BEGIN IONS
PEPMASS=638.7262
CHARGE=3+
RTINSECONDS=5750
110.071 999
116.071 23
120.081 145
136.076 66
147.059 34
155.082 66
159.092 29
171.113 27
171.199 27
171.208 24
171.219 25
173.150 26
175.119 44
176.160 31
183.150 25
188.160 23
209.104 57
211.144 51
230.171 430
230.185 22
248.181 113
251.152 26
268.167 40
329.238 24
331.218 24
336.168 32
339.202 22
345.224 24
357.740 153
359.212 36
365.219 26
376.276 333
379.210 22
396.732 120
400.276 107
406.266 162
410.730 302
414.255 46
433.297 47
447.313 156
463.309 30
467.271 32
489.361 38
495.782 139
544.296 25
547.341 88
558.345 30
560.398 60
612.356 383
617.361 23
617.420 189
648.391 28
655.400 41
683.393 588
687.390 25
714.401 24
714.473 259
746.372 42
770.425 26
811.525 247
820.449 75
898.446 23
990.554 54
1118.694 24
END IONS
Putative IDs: {"[TMT6plex]-GLPDAHLGLPPGLAK[TMT6plex]": "very strong"}
Modified residues: a TMT 6/10/11-plex tag on the N-terminus and a TMT 6/10/11-plex tag on K15
Theoretical neutral mass: 1913.1504 Da
Mass error: +3.3 ppm
Matched intensity: 78%
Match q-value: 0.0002
Protein: Protein Wiz (WIZ, O95785)
Protein's organism: Homo sapiens
Annotation:
110.071  imm. H
155.082  internal PG
171.113  internal LG
183.150  internal LP-CO
209.104  internal AH
211.144  internal LP
230.171  whole tag
251.152  internal HL
268.167  internal GLP
339.202  internal PGLA
357.740  y5^2+
365.219  internal GLPP
376.276  y1
379.210  internal AHLG
400.276  b2
406.266  y6^2+
410.730  b6^2+
447.313  y2
467.271  b7^2+
495.782  b8^2+
560.398  y3
612.356  b4
617.420  y4
655.400  a5
683.393  b5
714.473  y5
811.525  y6
820.449  b6
990.554  b8

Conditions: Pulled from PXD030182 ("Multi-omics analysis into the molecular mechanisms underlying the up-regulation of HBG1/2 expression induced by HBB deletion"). organism=Homo sapiens. Recorded for this sample: strain: HUDEP2; material: cells; mixed conditions: wild type and HBB knockout. Proteins were cut into peptides with trypsin. How were the spectra acquired? On LTQ Orbitrap, using HCD.